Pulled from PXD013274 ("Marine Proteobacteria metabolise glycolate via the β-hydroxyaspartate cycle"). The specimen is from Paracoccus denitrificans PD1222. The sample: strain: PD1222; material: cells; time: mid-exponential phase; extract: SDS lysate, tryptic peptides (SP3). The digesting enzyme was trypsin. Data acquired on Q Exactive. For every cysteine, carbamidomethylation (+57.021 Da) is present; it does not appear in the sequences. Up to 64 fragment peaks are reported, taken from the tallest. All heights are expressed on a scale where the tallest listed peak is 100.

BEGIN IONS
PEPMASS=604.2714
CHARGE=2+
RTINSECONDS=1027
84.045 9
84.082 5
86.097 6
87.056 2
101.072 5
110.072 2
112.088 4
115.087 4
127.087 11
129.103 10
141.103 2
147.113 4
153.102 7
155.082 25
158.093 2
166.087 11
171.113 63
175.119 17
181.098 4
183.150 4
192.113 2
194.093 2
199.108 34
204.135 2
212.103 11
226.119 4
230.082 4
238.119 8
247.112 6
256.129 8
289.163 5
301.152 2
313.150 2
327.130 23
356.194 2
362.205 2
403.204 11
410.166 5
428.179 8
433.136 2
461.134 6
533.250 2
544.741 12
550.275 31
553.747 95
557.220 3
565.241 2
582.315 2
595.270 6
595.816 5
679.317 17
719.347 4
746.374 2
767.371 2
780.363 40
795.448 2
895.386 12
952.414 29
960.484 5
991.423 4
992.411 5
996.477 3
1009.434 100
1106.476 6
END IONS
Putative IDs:
  TPGGDTEFNNR, 99%
Modifications: none; Chemical formula: C49H74N16O20; Calculated mass: 1206.5265 Da; Explained intensity: 84%; Backbone bonds with an ion: 10 of 10; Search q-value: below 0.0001; Protein match: TonB-dependent receptor (Pden_4382, A1BAA2); Residues: 209-219; Protein's organism: Paracoccus denitrificans; Precursor neutral mass: 1206.528 Da; Order taken from the database: none
Interpreted peaks:
- 84.045: E-H2O immonium
- 87.056: N immonium
- 112.088: R-NH3 immonium
- 127.087: internal PG-CO
- 155.082: internal PG
- 158.093: y1-NH3
- 171.113: a2
- 175.119: y1
- 181.098: b2-H2O
- 199.108: b2
- 212.103: internal PGG
- 238.119: b3-H2O
- 256.129: b3
- 289.163: y2
- 313.150: b4
- 327.130: internal PGGD
- 403.204: y3
- 410.166: b5-H2O
- 428.179: b5
- 533.250: y4-NH3
- 544.741: y10-H2O(2+)
- 550.275: y4
- 553.747: y10(2+)
- 557.220: internal PGGDTE
- 595.270: prec-H2O(2+)
- 679.317: y5
- 780.363: y6
- 895.386: y7
- 952.414: y8
- 991.423: y9-H2O
- 992.411: y9-NH3
- 1009.434: y9
- 1106.476: y10